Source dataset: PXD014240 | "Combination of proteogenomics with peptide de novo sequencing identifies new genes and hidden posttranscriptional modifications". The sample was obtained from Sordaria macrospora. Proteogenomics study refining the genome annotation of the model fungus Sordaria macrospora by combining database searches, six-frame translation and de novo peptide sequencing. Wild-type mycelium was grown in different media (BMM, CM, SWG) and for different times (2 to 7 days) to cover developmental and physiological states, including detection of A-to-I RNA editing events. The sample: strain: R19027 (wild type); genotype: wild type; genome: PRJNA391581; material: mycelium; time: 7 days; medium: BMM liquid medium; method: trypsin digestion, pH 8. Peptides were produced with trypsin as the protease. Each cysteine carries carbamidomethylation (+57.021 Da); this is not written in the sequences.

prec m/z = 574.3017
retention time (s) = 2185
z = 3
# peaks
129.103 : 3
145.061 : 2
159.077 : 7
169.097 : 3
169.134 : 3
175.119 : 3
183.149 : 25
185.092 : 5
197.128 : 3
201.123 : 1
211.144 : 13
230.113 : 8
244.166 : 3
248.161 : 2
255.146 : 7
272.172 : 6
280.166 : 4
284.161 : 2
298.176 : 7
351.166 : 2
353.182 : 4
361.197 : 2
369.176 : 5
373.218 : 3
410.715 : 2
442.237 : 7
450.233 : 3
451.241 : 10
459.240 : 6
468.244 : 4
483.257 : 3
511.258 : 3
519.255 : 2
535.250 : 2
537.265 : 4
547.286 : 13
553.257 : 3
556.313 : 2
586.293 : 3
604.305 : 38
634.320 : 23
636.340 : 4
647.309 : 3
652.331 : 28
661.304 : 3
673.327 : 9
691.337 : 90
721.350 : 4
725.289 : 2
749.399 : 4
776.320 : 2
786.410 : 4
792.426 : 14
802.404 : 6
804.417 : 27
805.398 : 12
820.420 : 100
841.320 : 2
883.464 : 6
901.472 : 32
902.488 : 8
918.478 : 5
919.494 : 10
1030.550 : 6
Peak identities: 175.119 is y_1 +R, 272.172 is y_2 +P, 373.218 is y_3 +T, 547.286 is y_5 +SS, 604.305 is y_6 +G, 691.337 is y_7 +S, 804.417 is y_8 +L, 901.472 is y_9 +P, 451.241 is y_9++, 197.128 is b_2 +VP, 284.161 is b_3 +S, 468.244 is b_5 +PS, 652.331 is b_7 +PS, 820.420 is b_9 +PA, 1030.550 is b_11 +PL, 255.146 is y_2-NH3, 442.237 is y_4-H2O, 586.293 is y_6-H2O, 673.327 is y_7-H2O, 786.410 is y_8-H2O, 883.464 is y_9-H2O, 450.233 is b_5-H2O, 634.320 is b_7-H2O, 802.404 is b_9-H2O, 169.134 is a_2, 792.426 is a_9, 145.061 is int(SG), 169.097 is int(PA), 183.149 is int(PL-CO), 185.092 is int(PS), 201.123 is int(LS), 211.144 is int(PL), 280.166 is int(PLS-H2O), 298.176 is int(PLS), 353.182 is int(PSPA), 369.176 is int(PSPS), 537.265 is int(PSPSPA), 553.257 is int(PSPSPS)
Possible sequences:
1) VPSPSPSPAPLSGSSTPR (98%)
PTMs: none
Theoretical neutral mass: 1719.8792 Da
Precursor mass error: +2.4 ppm
Explained intensity: 83%
Species: Sordaria macrospora